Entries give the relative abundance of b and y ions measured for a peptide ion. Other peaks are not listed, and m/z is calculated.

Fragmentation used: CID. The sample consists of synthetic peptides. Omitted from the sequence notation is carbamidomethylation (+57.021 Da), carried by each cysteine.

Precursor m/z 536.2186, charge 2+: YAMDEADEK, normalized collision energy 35
[231.613, 1] (y4++);
[235.108, 28] (b2);
[276.155, 11] (y2);
[353.648, 1] (y6++);
[366.148, 5] (b3);
[391.182, 5] (y3);
[419.168, 14] (y7++);
[454.687, 2] (y8++);
[462.219, 7] (y4);
[481.175, 10] (b4);
[591.262, 9] (y5);
[610.218, 3] (b5);
[681.255, 2] (b6);
[706.289, 29] (y6);
[796.282, 18] (b7);
[837.329, 100] (y7);
[908.367, 13] (y8);
[925.324, 6] (b8)

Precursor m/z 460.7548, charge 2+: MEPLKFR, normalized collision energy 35
[175.119, 1] (y1);
[261.090, 21] (b2);
[282.187, 1] (y4++);
[300.165, 1] (b5++);
[322.187, 4] (y2);
[330.713, 100] (y5++);
[358.143, 1] (b3);
[395.235, 2] (y6++);
[450.282, 7] (y3);
[471.227, 1] (b4);
[563.366, 3] (y4);
[599.322, 1] (b5);
[660.419, 73] (y5);
[746.391, 1] (b6);
[789.462, 2] (y6)

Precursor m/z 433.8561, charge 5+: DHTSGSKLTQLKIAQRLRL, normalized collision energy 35
[127.050, 1] (b2++);
[132.102, 2] (y1);
[201.147, 4] (y3++);
[221.090, 1] (b4++);
[229.154, 2] (y5+++);
[249.601, 1] (b5++);
[252.833, 22] (y6+++);
[253.093, 22] (b2);
[276.140, 1] (b8+++);
[279.198, 1] (y4++);
[288.203, 2] (y2);
[290.527, 4] (y7+++);
[293.117, 1] (b6++);
[333.226, 7] (y8+++);
[343.227, 4] (y5++);
[352.509, 1] (b10+++);
[354.141, 4] (b3);
[357.164, 1] (b7++);
[370.921, 8] (y9+++);
[378.746, 34] (y6++);
[390.203, 9] (b11+++);
[401.287, 9] (y3);
[435.288, 1] (y7++);
[447.289, 31] (y11+++);
[464.230, 5] (b9++);
[470.596, 11] (b13+++);
[484.984, 100] (y12+++);
[498.194, 9] (b5);
[499.335, 37] (y8++);
[528.259, 19] (b10++);
[536.962, 6] (b15+++);
[555.877, 16] (y9++);
[556.693, 22] (y14+++);
[557.388, 6] (y4);
[575.700, 17] (y15+++);
[584.801, 12] (b11++);
[585.226, 16] (b6);
[588.995, 2] (b16+++);
[604.711, 16] (y16+++);
[626.690, 1] (b17+++);
[638.393, 1] (y17+++);
[670.430, 6] (y11++);
[678.724, 1] (b18+++);
[705.391, 1] (b13++);
[713.321, 1] (b7);
[756.484, 1] (y6);
[791.020, 1] (y13++);
[826.405, 1] (b8);
[834.536, 1] (y14++);
[882.989, 1] (b16++);
[927.453, 1] (b9);
[939.531, 1] (b17++);
[1168.596, 1] (b11)